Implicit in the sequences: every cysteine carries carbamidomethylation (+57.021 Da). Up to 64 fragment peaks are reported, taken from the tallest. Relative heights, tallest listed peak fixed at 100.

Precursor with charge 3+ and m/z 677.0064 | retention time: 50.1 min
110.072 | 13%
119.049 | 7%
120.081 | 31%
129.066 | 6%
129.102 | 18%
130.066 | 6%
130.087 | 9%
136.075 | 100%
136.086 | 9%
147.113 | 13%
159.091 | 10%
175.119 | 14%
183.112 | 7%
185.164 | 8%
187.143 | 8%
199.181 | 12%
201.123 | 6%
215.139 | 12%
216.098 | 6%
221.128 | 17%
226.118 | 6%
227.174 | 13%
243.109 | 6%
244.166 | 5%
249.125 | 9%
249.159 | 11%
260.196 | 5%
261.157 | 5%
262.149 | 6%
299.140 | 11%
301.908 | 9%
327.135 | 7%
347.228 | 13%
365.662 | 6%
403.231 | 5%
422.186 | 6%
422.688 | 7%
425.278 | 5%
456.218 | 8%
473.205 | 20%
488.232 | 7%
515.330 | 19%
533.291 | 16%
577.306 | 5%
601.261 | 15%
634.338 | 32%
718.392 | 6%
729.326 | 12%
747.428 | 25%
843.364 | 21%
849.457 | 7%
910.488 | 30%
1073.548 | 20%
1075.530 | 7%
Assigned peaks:
147.113	y1 +K
260.196	y2 +L
347.228	y3 +S
533.291	y5 +GE
634.338	y6 +T
747.428	y7 +I
910.488	y8 +Y
1073.548	y9 +Y
473.205	b4
601.261	b5 +Q
729.326	b6 +Q
843.364	b7 +N
129.102	y1-H2O
130.087	y1-NH3
183.112	internal-SL-H2O
187.143	internal-IT-CO
201.123	internal-SL
215.139	internal-IT
243.109	internal-QN
299.140	internal-YY-CO
327.135	internal-YY
136.075	Imm-Y
Candidates: {"M(ox)PEVQQNIYYITGESLK": "near certain, 99%"}
Modified residues: oxidation on M1
Precursor error: +4.9 ppm
Explained intensity: 58%
Bond coverage: 12 of 16
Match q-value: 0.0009
Precursor neutral mass: 2027.997 Da
Residues whose order the peaks leave open: M1-V4, G13-E14

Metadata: The digesting enzyme was trypsin. The peptide ions were fragmented by HCD; the mass spectrometer was Q Exactive.